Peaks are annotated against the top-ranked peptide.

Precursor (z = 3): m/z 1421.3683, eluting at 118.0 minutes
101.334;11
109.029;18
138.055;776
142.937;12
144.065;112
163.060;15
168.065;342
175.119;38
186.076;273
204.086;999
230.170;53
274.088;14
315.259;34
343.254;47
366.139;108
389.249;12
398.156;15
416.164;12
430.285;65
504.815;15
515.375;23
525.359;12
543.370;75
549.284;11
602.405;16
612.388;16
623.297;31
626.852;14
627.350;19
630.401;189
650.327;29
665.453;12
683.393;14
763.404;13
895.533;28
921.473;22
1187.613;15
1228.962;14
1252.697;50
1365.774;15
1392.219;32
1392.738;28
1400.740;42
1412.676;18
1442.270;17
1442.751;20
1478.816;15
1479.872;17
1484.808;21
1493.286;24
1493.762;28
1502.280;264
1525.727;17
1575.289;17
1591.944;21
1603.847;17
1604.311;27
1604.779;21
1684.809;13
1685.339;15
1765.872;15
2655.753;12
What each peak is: nothing assigned
Match: no peptide assigned
Precursor neutral mass: 4261.083 Da

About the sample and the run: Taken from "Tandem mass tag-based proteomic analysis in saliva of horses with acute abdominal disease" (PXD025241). Sample species: Equus caballus. The sample: material: saliva; mixed conditions: acute abdominal disease and healthy horses with pooled internal standard. The protein sample was treated with trypsin for digestion. What were the spectra measured on? Q Exactive Plus.